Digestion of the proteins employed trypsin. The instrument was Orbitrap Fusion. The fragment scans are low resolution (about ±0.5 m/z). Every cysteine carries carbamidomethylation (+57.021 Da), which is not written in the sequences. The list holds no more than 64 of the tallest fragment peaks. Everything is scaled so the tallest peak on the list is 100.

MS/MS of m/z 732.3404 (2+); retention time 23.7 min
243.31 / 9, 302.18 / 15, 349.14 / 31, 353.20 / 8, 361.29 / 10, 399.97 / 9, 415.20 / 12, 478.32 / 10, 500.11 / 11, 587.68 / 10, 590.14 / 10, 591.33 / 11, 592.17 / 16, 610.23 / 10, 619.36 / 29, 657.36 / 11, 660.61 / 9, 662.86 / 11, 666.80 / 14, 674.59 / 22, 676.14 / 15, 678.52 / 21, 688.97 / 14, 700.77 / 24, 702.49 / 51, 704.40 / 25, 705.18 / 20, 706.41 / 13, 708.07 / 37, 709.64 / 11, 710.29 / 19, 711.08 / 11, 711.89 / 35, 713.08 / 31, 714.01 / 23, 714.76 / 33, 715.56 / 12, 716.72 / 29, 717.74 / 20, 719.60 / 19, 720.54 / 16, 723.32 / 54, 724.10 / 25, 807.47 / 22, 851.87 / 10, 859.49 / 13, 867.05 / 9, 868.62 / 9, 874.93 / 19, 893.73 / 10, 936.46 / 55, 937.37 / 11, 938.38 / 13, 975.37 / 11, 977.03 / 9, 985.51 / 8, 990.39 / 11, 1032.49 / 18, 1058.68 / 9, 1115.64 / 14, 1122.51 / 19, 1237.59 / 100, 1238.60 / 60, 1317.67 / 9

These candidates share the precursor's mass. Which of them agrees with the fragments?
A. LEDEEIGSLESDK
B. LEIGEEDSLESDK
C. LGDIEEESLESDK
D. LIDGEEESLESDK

Select D (LIDGEEESLESDK). The b and y ions that match come to 9 for A, 8 for B, 11 for C and 13 for D.

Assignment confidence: 0.99
What each peak is:
  349.14 y3
  478.32 y4
  591.33 y5
  678.52 y6
  807.47 y7
  936.46 y8
  1122.51 y10
  1237.59 y11
  619.36 y11++
  676.14 y12++
  657.36 b6
  1115.64 b10
  1317.67 b12
  723.32 parent-H2O++
  937.37 y8 isotope
  1238.60 y11 isotope